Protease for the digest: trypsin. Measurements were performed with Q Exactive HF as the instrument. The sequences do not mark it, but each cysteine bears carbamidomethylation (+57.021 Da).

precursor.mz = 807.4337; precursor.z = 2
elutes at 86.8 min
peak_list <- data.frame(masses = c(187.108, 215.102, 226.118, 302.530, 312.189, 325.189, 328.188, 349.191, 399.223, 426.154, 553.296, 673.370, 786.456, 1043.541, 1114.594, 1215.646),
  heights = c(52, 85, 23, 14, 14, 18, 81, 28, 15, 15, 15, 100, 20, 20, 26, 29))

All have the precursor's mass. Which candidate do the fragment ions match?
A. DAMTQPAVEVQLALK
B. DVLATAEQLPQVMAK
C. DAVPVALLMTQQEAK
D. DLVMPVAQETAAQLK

B, which is DVLATAEQLPQVMAK. Matches among the b and y ions: 0 for A, 9 for B, 1 for C and 1 for D.

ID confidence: near certain, 99%
Fragment assignments: a2 = 187.108 | b2 = 215.102 | internal PQ = 226.118 | internal PQV = 325.189 | b3 = 328.188 | y3 = 349.191 | b4 = 399.223 | b6-H2O = 553.296 | y6 = 673.370 | y7 = 786.456 | y9 = 1043.541 | y10 = 1114.594 | y11 = 1215.646